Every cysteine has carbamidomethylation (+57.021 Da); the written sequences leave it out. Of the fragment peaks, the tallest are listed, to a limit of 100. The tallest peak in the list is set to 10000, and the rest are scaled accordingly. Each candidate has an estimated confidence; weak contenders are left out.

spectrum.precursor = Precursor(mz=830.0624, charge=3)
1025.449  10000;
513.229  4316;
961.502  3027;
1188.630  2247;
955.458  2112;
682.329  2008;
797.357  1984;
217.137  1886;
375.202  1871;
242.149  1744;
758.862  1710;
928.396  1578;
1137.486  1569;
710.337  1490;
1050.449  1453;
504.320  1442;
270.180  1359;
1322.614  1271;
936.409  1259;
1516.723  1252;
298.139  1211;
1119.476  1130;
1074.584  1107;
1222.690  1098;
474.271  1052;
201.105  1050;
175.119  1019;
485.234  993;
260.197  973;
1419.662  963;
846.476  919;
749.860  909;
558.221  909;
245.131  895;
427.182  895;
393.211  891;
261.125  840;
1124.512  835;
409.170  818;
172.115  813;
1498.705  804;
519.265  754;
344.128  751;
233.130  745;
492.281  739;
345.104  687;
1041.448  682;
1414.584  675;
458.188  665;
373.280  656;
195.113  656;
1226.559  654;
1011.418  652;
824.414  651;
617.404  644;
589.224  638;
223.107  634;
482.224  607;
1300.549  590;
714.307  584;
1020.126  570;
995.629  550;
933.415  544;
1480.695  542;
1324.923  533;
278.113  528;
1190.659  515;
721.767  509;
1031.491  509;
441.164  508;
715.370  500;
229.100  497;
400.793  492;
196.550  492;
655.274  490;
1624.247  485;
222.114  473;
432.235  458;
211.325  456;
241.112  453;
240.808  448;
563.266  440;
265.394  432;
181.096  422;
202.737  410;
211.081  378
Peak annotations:
260.197 y(2) +IK
373.280 y(3) +L
504.320 y(4) +M
617.404 y(5) +I
846.476 y(7) +ND
961.502 y(8) +D
1074.584 y(9) +L
1188.630 y(10) +N
245.131 b(2) +MI
513.229 b(4) +MH
936.409 b(7) +PYY
1050.449 b(8) +N
1137.486 b(9) +S
1300.549 b(10) +Y
1414.584 b(11) +N
1119.476 b(9)-H2O
217.137 a(2)
485.234 a(4)
345.104 internal-DND
458.188 internal-LDND
Proposed peptide: MIMHPYYNSYNLDNDIMLIK
P(correct): 99%
Modifications: none | Error: +0.7 ppm | Bonds covered: 13 of 19 | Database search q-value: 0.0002 | Protein: trypsin (LOC115578952, A0A671W1D8) | Residues: 91-110 | Protein's organism: Sparus aurata | Measured neutral mass: 2487.165 Da | Residues whose order the peaks leave open: M1-I2, M3-H4, P5-Y7, N14-D15, I19-K20

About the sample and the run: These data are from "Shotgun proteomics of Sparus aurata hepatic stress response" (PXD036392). This sample is of Sparus aurata origin. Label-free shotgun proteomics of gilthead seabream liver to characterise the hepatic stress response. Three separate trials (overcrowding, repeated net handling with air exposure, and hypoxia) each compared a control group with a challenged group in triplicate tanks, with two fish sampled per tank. Proteolytic enzyme: trypsin. Tandem mass spectra were obtained on Q Exactive.